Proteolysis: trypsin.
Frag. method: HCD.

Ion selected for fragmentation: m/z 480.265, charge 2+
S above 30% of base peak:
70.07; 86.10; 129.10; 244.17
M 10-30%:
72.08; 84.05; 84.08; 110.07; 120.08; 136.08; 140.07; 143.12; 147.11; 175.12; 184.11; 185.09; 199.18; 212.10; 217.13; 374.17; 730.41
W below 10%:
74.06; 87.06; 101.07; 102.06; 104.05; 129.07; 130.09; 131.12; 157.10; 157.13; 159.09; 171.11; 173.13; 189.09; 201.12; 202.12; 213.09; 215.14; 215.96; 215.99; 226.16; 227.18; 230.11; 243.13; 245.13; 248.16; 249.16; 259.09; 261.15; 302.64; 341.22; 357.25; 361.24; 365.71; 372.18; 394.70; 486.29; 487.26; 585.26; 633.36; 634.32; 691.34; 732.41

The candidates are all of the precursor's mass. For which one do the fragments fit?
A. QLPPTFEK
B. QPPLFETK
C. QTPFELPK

Option: C; peptide: QTPFELPK. b and y ions with a match: 1 for A, 2 for B and 8 for C.

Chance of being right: 0.99
Fragment assignments: y1+ 147.11 | y2+ 244.17 | y3+ 357.25 | y4+ 486.29 | y5+ 633.36 | y6+ 730.41 | y6++ 365.71 | b2+ 230.11 | y1-H2O+ 129.10 | y1-NH3+ 130.09 | y2-H2O+ 226.16 | b2-H2O+ 212.10 | b2-NH3+ 213.09 | b5-H2O+ 585.26 | a1+ 101.07 | a2+ 202.12 | int. EL-CO 215.14 | int. PF-CO 217.13 | int. EL 243.13 | int. PF 245.13 | int. PFE 374.17 | int. PFEL 487.26 | imm(P) 70.07 | imm(T) 74.06 | imm(E-H2O) 84.05 | imm(K-NH3) 84.08 | imm(L/I) 86.10 | imm(E) 102.06 | imm(F) 120.08